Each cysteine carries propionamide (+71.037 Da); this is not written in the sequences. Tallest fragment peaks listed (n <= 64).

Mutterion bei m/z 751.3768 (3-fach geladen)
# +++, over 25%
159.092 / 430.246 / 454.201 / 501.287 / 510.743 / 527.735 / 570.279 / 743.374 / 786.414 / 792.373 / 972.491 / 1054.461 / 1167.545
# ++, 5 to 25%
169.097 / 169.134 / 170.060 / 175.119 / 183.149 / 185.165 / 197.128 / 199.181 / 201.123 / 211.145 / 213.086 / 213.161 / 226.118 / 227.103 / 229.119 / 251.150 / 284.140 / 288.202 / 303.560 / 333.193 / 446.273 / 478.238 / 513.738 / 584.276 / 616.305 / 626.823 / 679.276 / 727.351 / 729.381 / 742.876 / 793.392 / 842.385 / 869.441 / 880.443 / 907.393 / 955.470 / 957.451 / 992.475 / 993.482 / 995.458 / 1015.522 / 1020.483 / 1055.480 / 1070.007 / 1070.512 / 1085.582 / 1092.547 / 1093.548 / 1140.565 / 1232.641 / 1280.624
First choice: IPEWEHLDFIWGLDAPWK
Match confidence: very high
Modifications: none | Chemical formula: C111H150N24O27 | Calculated monoisotopic mass: 2251.1102 Da | Matched intensity: 59% | Protein: Lipase (LIPA, A6H713) | Protein's organism: Bos taurus | Measured neutral mass: 2251.109 Da
Annotated peaks:
  333.193 y2
  430.246 y3
  501.287 y4
  616.305 y5
  729.381 y6
  786.414 y7
  972.491 y8
  1085.582 y9
  1232.641 y10
  1070.007 y17++
  211.145 b2
  792.373 b6
  1020.483 b8
  510.743 b8++
  1167.545 b9
  584.276 b9++
  1280.624 b10
  955.470 y8-NH3
  478.238 y8-NH3++
  183.149 a2
  169.097 internal AP
  201.123 internal LD-CO
  227.103 internal PE
  229.119 internal LD
  251.150 internal HL
  284.140 internal PW
  159.092 imm W
  1070.512 y17++ isotope

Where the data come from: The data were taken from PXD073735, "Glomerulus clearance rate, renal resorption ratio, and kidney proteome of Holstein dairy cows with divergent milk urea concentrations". The sample was taken from Bos taurus. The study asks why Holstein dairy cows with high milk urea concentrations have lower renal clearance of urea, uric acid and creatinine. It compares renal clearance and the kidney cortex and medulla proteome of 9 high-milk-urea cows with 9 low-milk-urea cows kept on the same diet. Experimental condition: strain: German Holstein; material: kidney cortex and medulla; medium: total mixed ration, 15% crude protein. Enzyme: trypsin. Instrument = Q Exactive HF.